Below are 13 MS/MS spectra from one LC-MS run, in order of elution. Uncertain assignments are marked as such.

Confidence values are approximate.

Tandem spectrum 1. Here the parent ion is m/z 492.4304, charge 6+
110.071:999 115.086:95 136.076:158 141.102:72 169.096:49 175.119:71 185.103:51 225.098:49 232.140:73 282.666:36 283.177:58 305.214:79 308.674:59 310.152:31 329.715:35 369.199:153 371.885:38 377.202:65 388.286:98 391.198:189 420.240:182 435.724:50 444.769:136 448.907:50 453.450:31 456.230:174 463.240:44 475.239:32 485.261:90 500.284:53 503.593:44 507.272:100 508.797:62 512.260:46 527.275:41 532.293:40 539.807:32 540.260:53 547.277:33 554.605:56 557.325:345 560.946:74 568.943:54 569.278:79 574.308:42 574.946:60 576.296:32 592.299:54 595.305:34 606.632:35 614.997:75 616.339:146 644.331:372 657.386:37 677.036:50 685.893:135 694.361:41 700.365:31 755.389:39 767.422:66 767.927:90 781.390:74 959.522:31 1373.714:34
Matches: {"(+304.21)-DSHHPARTAHYGSLPQK(+304.21)SHGR selected as M+2": "90%"}
Protein's organism: Homo sapiens
Measured neutral mass: 2948.539 Da (M+2 peak)
Order not shown by the fragments: P5-A6, T8-H10, S13-L14
Marked peaks: 110.07 is imm. H; 136.08 is imm. Y; 141.10 is int PA-CO; 169.10 is int PA; 175.12 is y1; 185.10 is y3++; 225.10 is int SH; 232.14 is y2; 305.21 is whole tag; 310.15 is int TAH; 369.20 is y3; 371.89 is y7+++; 391.20 is b4++; 420.24 is b1; 444.77 is y5++; 456.23 is y4; 475.24 is b6++; 500.28 is y6-NH3++; 507.27 is b2; 508.80 is y6++; 557.33 is y7++; 595.31 is b8-NH3++; 615.00 is y14+++; 616.34 is a3; 644.33 is b3; 657.39 is y9++; 685.89 is y10++; 767.42 is y11++; 767.93 is y11++ M+1; 781.39 is b4

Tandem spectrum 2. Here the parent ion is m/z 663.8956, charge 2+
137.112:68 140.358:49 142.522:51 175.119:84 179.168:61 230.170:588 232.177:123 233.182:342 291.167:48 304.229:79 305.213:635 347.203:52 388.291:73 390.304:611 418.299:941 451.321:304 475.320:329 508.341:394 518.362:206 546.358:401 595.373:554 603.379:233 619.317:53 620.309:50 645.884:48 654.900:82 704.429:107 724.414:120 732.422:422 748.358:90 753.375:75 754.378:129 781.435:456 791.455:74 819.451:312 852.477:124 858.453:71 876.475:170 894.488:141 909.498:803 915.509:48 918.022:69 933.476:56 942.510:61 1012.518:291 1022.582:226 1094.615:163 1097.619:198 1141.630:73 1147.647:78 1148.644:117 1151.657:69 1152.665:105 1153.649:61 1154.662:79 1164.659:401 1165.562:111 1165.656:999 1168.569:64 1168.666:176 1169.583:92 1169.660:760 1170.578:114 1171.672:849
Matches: {"(+304.21)-LGAGESGK(+304.21)": "99%"}
Precursor error: -2.5 ppm
Measured neutral mass: 1325.777 Da
Termini: one end was not made by the enzyme
Order not shown by the fragments: none
Marked peaks: 305.21 is whole tag; 390.30 is a1; 418.30 is b1; 451.32 is y1; 475.32 is b2; 508.34 is y2; 518.36 is a3; 546.36 is b3; 595.37 is y3; 603.38 is b4; 704.43 is a5; 724.41 is y4; 732.42 is b5; 781.44 is y5; 791.46 is a6; 819.45 is b6; 852.48 is y6; 876.48 is b7; 909.50 is y7

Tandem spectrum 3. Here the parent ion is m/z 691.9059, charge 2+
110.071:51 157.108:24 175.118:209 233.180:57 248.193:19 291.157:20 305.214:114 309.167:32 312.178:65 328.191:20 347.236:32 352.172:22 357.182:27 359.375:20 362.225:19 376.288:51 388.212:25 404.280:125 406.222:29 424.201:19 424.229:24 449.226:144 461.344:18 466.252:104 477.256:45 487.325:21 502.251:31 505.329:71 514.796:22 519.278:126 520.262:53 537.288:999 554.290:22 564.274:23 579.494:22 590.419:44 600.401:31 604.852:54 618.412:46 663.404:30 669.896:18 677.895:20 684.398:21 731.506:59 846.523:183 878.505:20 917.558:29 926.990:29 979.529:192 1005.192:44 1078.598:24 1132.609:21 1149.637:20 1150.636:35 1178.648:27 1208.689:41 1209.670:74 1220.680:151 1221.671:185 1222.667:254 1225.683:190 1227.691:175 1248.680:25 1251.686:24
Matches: {"(+304.21)-VTIIDAPGHR": "99%"}
Precursor error: -2.2 ppm
Measured neutral mass: 1381.797 Da
Termini: one end was not made by the enzyme
Order not shown by the fragments: P7-G8
Marked peaks: 110.07 is imm. H; 157.11 is y1-H2O; 175.12 is y1; 305.21 is whole tag; 312.18 is y2; 352.17 is y3-NH3; 376.29 is a1; 404.28 is b1; 449.23 is y4-NH3; 466.25 is y4; 487.33 is b2-H2O; 505.33 is b2; 520.26 is y5-NH3; 537.29 is y5; 590.42 is a3; 600.40 is b3-H2O; 604.85 is b9++; 618.41 is b3; 731.51 is b4; 846.52 is b5; 917.56 is b6; 979.53 is y9; 1208.69 is b9

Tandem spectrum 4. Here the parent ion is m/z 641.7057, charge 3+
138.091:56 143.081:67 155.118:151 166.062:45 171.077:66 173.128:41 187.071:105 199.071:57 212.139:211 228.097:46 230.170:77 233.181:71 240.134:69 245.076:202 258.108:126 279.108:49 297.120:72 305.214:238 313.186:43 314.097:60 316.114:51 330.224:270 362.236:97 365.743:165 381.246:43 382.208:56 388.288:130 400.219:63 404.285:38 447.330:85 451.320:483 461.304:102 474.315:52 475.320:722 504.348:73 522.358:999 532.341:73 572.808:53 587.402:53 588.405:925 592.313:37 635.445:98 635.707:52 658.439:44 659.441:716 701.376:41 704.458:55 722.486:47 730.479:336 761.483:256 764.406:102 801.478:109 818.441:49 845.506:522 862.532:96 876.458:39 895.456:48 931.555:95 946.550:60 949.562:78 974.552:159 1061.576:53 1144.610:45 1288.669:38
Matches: {"(+304.21)-GILAADESTGS(-18.01)IAK(+304.21)": "80%", "(+304.21)-GILAADEST(-18.01)GSIAK(+304.21)": "5%"}
The site of the modification is ambiguous.
Protein's organism: Homo sapiens
Measured neutral mass: 1922.095 Da
Marked peaks for the first candidate: 143.08 is int AA; 187.07 is int AD; 228.10 is int TGS(-18.01); 240.13 is int GS(-18.01)I; 245.08 is int DE; 258.11 is int AAD; 305.21 is whole tag; 316.11 is int ADE; 362.24 is b1; 381.25 is y5++; 447.33 is a2; 451.32 is y1; 475.32 is b2; 504.35 is y2-H2O; 522.36 is y2; 588.41 is b3; 635.45 is y3; 635.71 is parent-H2O+++; 659.44 is b4; 704.46 is y4; 730.48 is b5; 761.48 is y5; 845.51 is b6; 862.53 is y6; 931.56 is y7-H2O; 946.55 is a7; 949.56 is y7; 974.55 is b7; 1061.58 is b8; 1144.61 is b9-H2O; 1288.67 is b11

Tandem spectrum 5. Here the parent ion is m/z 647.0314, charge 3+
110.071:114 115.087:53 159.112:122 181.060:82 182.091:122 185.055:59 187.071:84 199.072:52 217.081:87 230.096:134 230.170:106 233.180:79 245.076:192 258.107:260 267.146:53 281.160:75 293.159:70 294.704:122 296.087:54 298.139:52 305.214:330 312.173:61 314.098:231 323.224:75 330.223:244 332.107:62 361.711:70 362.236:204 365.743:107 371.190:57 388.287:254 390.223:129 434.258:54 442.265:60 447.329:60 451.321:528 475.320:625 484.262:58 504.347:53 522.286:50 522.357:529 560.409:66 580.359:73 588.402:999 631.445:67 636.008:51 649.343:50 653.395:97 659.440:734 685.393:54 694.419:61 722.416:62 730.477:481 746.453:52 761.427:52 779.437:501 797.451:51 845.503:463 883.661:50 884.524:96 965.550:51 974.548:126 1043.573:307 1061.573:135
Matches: {"(+304.21)-GILAADESVGS(-18.01)MAK(+304.21)": "90%"}
Precursor error: -0.9 ppm
Protein's organism: Homo sapiens
Measured neutral mass: 1938.072 Da
Order not shown by the fragments: none
Marked peaks: 187.07 is int AD; 199.07 is int ES-H2O; 217.08 is int ES; 245.08 is int DE; 258.11 is int AAD; 305.21 is whole tag; 314.10 is int DES-H2O; 332.11 is int DES; 361.71 is y4++; 362.24 is b1; 371.19 is int LAAD; 390.22 is y5++; 447.33 is a2; 451.32 is y1; 475.32 is b2; 504.35 is y2-H2O; 522.36 is y2; 560.41 is a3; 588.40 is b3; 631.45 is a4; 653.40 is y3; 659.44 is b4; 722.42 is y4; 730.48 is b5; 761.43 is y5-H2O; 779.44 is y5; 845.50 is b6; 965.55 is y7; 974.55 is b7; 1043.57 is b8-H2O; 1061.57 is b8

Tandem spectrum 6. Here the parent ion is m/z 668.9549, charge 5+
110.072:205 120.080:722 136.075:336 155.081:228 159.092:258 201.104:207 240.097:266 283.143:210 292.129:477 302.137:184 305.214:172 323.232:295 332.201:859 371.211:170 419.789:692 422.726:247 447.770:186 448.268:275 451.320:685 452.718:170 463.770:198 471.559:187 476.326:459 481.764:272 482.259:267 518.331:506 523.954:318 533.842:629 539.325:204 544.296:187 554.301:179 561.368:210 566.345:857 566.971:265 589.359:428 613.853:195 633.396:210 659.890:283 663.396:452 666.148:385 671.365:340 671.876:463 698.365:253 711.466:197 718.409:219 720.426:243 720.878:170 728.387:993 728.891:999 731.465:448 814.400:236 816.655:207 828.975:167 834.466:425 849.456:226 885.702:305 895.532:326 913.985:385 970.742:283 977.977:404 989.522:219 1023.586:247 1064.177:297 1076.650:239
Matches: {"(+304.21)-TK(+304.21)IDC(+57.02)DNLEQYFIQQGGGPDK(+304.21) selected as M+2": "90%"}
Protein's organism: Homo sapiens
Measured neutral mass: 3339.738 Da (M+2 peak)
Order not shown by the fragments: T1-K2, L8-E9, Q10-Q14
Marked peaks: 120.08 is imm. F; 136.08 is imm. Y; 305.21 is whole tag; 332.20 is y3++; 419.79 is b2++; 451.32 is y1; 476.33 is b3++; 481.76 is y7++; 533.84 is b4++; 566.35 is y2; 613.85 is b5++; 663.40 is y3; 671.37 is b6++; 720.43 is y4; 728.39 is b7++; 728.89 is b7++ M+1; 834.47 is y6; 849.46 is b9++

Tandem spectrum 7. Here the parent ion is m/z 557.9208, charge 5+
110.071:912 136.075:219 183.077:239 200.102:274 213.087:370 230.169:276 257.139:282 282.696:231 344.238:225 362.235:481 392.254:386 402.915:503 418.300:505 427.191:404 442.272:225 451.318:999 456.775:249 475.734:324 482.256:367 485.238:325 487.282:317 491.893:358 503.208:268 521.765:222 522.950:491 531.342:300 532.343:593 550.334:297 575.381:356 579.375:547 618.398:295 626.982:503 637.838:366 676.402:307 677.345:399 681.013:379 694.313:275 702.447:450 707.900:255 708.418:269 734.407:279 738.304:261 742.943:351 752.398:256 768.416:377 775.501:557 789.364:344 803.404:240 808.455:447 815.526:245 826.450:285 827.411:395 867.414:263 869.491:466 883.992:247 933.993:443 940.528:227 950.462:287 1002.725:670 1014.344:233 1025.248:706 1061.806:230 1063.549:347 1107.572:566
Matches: {"(+304.21)-GLGAVILVHAEN(+0.98)GDLIAQEQK(+304.21) selected as M+1": "65%", "other": "35%"}
Measured neutral mass: 2784.568 Da (M+1 peak)
Marked peaks: 110.07 is imm. H; 362.24 is b1; 451.32 is y1; 532.34 is b3; 579.38 is y2; 618.40 is b10++; 702.45 is b5; 708.42 is y3; 808.46 is y20+++; 815.53 is b6; 826.45 is b14++

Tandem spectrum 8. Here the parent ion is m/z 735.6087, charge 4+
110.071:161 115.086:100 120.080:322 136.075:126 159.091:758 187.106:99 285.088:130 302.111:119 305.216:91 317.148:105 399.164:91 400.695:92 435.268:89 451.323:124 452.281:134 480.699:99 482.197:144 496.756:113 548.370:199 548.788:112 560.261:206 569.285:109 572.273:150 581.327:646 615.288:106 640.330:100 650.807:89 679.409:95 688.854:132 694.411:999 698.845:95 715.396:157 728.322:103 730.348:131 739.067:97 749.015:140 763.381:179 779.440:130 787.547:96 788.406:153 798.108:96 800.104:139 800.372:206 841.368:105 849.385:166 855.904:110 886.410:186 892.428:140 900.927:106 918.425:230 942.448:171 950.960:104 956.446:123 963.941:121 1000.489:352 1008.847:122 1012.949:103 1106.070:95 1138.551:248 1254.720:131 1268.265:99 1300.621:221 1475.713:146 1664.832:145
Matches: {"(+304.21)-FEIWDTAGQ(+0.98)ERYHSLAPMYYR selected as M+1": "70%", "other": "30%"}
Measured neutral mass: 2938.406 Da (M+1 peak)
Marked peaks: 110.07 is imm. H; 120.08 is imm. F; 136.08 is imm. Y; 159.09 is imm. W; 305.22 is whole tag; 400.70 is y6++; 452.28 is b1; 569.29 is y9++; 572.27 is y13+++; 581.33 is b2; 650.81 is y10++; 694.41 is b3; 749.02 is y18+++; 800.37 is y6; 849.39 is y13-NH3++; 886.41 is y14++; 892.43 is b12-H2O++; 963.94 is y16-NH3++; 1000.49 is y8; 1300.62 is y10

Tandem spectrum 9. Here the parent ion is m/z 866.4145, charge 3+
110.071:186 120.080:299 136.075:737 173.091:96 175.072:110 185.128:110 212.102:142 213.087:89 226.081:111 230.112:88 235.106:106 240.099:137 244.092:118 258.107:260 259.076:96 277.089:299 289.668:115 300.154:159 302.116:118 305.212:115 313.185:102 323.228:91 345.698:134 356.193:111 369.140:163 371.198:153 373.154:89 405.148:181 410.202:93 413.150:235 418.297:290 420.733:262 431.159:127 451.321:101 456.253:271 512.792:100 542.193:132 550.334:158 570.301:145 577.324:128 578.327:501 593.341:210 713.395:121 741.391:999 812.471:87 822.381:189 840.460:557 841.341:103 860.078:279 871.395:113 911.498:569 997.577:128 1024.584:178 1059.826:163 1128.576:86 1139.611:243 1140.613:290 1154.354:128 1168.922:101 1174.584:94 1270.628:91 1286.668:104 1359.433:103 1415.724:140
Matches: {"(+304.21)-LC(+57.02)YVALDFEQEMATAASSSSL": "90%"}
Precursor error: -5.6 ppm
Measured neutral mass: 2596.222 Da
Termini: one end was not made by the enzyme
Order not shown by the fragments: Q10-L21
Marked peaks: 120.08 is imm. F; 136.08 is imm. Y; 173.09 is int AT; 175.07 is int SS; 185.13 is int AL; 212.10 is int AAS-H2O; 230.11 is int AAS; 240.10 is int EQ-H2O; 258.11 is int EQ; 300.15 is int ALD; 305.21 is whole tag; 418.30 is b1; 550.33 is a2; 578.33 is b2; 713.40 is a3; 741.39 is b3; 812.47 is a4; 840.46 is b4; 911.50 is b5; 1024.58 is b6; 1139.61 is b7; 1140.61 is b7 M+1; 1286.67 is b8; 1415.72 is b9

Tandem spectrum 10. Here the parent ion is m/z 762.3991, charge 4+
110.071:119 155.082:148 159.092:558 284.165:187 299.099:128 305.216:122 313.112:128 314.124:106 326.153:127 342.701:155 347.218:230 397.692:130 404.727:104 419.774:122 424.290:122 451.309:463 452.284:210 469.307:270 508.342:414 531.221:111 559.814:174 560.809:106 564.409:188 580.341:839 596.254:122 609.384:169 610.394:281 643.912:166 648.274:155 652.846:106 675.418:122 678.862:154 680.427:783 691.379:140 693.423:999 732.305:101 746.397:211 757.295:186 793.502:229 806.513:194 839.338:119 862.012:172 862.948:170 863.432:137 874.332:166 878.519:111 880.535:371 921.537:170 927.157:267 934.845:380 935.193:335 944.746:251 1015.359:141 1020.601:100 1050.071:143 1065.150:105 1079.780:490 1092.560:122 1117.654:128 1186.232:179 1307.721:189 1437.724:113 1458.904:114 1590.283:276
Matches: {"(+304.21)-FQIIN(+0.98)NTEGDWWEARSIATGK(+304.21) selected as M+1": "85%", "other": "15%"}
Protein's organism: Homo sapiens
Measured neutral mass: 3045.567 Da (M+1 peak)
Order not shown by the fragments: N6-D10, W11-R15, G20-K21
Marked peaks: 159.09 is imm. W; 305.22 is whole tag; 424.29 is a1; 452.28 is b1; 508.34 is y2; 580.34 is b2; 609.38 is y3; 675.42 is b3-H2O; 680.43 is y4; 693.42 is b3; 793.50 is y5; 806.51 is b4; 880.54 is y6; 921.54 is b5; 1437.72 is b10

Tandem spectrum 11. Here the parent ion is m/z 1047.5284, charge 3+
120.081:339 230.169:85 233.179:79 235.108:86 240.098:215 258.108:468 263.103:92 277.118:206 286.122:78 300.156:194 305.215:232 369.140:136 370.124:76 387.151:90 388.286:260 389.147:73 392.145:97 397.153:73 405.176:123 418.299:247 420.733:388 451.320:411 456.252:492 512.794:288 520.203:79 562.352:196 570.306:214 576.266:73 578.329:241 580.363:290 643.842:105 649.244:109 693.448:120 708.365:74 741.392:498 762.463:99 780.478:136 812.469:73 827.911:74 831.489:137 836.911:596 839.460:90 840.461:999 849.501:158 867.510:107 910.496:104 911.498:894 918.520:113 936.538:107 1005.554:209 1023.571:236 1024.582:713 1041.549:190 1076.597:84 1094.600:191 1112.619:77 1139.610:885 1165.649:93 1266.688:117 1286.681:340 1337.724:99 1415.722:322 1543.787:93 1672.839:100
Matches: unknown
Measured neutral mass: 3139.563 Da

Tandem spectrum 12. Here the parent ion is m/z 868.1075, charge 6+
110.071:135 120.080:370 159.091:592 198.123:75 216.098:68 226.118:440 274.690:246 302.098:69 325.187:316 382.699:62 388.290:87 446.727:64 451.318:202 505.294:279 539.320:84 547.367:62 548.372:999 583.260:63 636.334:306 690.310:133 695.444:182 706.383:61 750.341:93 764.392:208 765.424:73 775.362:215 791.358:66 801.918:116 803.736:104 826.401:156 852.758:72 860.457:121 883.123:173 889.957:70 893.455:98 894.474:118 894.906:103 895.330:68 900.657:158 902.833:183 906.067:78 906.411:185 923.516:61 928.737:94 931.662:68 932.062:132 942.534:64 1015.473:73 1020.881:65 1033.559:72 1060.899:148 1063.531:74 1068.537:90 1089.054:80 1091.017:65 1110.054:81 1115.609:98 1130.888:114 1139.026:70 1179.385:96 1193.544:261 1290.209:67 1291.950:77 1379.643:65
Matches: {"(+304.21)-EAMQQADDWLGVPQVITPEEIIHPDVDEHSVMTYLSQFPK(+304.21) selected as M+2": "60%", "other": "40%"}
Measured neutral mass: 5202.601 Da (M+2 peak)
Marked peaks: 110.07 is imm. H; 120.08 is imm. F; 159.09 is imm. W; 198.12 is int PQ-CO; 216.10 is int SQ; 226.12 is int PQ; 274.69 is y2++; 302.10 is int ADD; 325.19 is int VPQ; 451.32 is y1; 505.29 is b2; 539.32 is int PQVIT; 548.37 is y2; 636.33 is b3; 695.44 is y3; 764.39 is b4; 1193.54 is b8

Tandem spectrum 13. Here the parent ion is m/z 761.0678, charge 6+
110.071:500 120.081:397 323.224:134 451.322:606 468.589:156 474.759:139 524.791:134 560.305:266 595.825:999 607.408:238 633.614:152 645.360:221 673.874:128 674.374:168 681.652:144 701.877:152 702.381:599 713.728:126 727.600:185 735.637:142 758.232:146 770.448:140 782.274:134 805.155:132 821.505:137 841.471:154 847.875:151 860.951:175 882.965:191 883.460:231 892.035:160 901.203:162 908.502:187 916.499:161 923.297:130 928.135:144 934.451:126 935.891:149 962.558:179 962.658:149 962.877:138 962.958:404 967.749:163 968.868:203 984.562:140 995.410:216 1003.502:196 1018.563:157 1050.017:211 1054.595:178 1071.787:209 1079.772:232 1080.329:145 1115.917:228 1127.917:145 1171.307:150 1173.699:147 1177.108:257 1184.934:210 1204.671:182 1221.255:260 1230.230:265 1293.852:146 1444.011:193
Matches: {"(+304.21)-RGTGGVDTAAVGGVFDVSN(+0.98)ADRLGFSEVELVQMVVDGVK(+304.21) selected as M+1": "60%", "(+304.21)-RGTGGVDTAAVGGVFDVSNADRLGFSEVELVQ(+0.98)MVVDGVK(+304.21) selected as M+1": "20%", "(+304.21)-RGTGGVDTAAVGGVFDVSNADRLGFSEVELVQMVVDGVK(+304.21) selected as M+2": "10%"}
Either deamidation, or the instrument picked a heavier isotope.
Protein's organism: Homo sapiens
Measured neutral mass: 4560.363 Da (M+1 peak)
Marked peaks for the first candidate: 120.08 is imm. F; 451.32 is y1; 524.79 is b8++; 560.31 is b9++; 595.83 is b10++; 607.41 is y3; 645.36 is b11++; 673.87 is b12++; 674.37 is b12++ M+1; 702.38 is b13++; 821.51 is y5; 882.97 is b16++; 883.46 is b16++ M+1; 1127.92 is b31+++

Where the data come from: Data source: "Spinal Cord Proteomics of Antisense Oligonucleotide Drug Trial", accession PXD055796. This one is from Homo sapiens. Conditions of this sample: run type: fraction series; material: spinal cord tissue; extract: high-pH reversed-phase peptide fraction; fraction: 86. Proteolysis was carried out with trypsin. The instrument was Orbitrap Astral, and the fragmentation method was HCD.